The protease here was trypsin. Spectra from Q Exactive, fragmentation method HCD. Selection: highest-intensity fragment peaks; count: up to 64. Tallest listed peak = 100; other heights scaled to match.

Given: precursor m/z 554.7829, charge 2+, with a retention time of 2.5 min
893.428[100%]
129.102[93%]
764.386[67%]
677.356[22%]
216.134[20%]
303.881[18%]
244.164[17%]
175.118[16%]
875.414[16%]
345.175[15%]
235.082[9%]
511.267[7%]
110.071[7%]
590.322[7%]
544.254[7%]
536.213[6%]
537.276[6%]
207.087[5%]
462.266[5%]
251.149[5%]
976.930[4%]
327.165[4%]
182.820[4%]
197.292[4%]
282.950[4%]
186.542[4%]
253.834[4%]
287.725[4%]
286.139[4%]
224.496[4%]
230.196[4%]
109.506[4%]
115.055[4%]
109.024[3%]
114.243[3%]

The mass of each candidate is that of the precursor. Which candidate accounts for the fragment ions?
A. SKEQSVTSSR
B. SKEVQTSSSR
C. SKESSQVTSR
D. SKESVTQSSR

Select C (SKESSQVTSR). Count of matched b and y ions: 6 for A, 6 for B, 9 for C and 7 for D.

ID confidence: very strong, 99%
Fragment assignments: y8 at 893.43 | y7 at 764.39 | y6 at 677.36 | b2 at 216.13 | y1 at 175.12 | y8-H2O at 875.41 | b3 at 345.18 | y9²⁺ at 511.27 | y5 at 590.32 | y4 at 462.27 | b3-H2O at 327.17